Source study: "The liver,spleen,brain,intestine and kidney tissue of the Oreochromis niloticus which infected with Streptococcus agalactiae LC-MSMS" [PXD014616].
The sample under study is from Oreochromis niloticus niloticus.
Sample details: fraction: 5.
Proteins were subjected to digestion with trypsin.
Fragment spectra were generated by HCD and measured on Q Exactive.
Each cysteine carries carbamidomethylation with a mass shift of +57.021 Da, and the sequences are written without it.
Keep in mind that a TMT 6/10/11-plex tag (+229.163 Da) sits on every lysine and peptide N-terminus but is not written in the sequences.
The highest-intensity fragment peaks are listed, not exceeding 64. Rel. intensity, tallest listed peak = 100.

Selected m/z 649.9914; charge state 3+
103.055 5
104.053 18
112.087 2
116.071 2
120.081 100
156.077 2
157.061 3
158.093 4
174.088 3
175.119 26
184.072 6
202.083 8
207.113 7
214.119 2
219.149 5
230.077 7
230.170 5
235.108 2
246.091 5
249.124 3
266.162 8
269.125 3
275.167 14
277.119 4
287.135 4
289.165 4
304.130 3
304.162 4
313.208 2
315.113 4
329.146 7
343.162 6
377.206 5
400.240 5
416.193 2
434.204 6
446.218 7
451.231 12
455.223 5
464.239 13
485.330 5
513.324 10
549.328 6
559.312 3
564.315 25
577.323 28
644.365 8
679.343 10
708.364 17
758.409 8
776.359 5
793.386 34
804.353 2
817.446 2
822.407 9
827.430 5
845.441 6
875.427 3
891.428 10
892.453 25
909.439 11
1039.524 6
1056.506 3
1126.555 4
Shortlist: {"M(ox)SIMNSFVNDIFER": "70%", "M(ox)SIMNSFVNDLFER": "25%"}
These differ only by I and L, which have the same mass.
Measured neutral mass: 1946.952 Da
Labelled peaks (best match):
103.055 5 unknown
104.053 18 imm. M
112.087 2 imm. R-NH3
116.071 2 unknown
120.081 100 imm. F
156.077 2 unknown
157.061 3 unknown
158.093 4 y1-NH3
174.088 3 int NS-CO
175.119 26 y1
184.072 6 int NS-H2O
202.083 8 int NS
207.113 7 int SF-CO
214.119 2 int VN
219.149 5 unknown
230.077 7 int ND
230.170 5 tag ion
235.108 2 int SF
246.091 5 int MN
249.124 3 int FE-CO
266.162 8 unknown
269.125 3 unknown
275.167 14 unknown
277.119 4 int FE
287.135 4 y2-NH3
289.165 4 unknown
304.130 3 unknown
304.162 4 y2
313.208 2 unknown
315.113 4 unknown
329.146 7 int VND
343.162 6 int NDI
377.206 5 b1
400.240 5 b2-CH4SO
416.193 2 unknown
434.204 6 y3-NH3
446.218 7 unknown
451.231 12 y3
455.223 5 unknown
464.239 13 b2
485.330 5 unknown
513.324 10 b3-CH4SO
549.328 6 a3
559.312 3 b3-H2O
564.315 25 y4
577.323 28 b3
644.365 8 b4-CH4SO
679.343 10 y5
708.364 17 b4
758.409 8 b5-CH4SO
776.359 5 y6-NH3
793.386 34 y6
804.353 2 unknown
817.446 2 unknown
822.407 9 b5
827.430 5 unknown
845.441 6 b6-CH4SO
875.427 3 y7-NH3
891.428 10 b6-H2O
892.453 25 y7
909.439 11 b6
1039.524 6 y8
1056.506 3 b7
1126.555 4 y9